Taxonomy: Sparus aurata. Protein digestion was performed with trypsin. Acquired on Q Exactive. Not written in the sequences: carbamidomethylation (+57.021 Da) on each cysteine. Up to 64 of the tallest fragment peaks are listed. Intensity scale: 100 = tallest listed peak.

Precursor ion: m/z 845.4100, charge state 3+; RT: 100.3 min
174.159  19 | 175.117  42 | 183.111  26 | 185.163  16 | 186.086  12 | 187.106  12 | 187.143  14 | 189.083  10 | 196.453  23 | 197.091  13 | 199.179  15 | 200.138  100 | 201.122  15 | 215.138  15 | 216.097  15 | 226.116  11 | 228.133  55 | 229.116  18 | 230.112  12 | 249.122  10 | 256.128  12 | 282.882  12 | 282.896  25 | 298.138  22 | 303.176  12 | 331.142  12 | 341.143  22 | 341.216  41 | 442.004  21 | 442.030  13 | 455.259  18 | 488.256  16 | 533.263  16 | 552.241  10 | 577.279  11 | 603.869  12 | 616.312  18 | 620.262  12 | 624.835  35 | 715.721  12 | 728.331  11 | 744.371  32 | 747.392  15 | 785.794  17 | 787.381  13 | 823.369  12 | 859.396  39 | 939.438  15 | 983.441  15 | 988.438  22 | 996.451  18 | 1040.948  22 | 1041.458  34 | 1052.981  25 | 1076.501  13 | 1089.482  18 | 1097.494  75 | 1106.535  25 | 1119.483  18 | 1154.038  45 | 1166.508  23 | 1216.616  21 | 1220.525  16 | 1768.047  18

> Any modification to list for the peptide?
No, none.

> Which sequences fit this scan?
NLLIDNNRDFVTMEDQQGQQR
Estimated confidence: 0.99

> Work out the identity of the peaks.
175.117 → y1
303.176 → y2
488.256 → y4
616.312 → y5
744.371 → y6
859.396 → y7
988.438 → y8
1119.483 → y9
1220.525 → y10
983.441 → y16²⁺
1040.948 → y17²⁺
1097.494 → y18²⁺
1154.038 → y19²⁺
228.133 → b2
341.216 → b3
200.138 → a2
183.111 → int VT-H2O
186.086 → int QG
201.122 → int VT
229.116 → int ID
1041.458 → y17²⁺ iso1

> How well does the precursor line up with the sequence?
Error in ppm: +4.0 (calculated m/z 845.4066).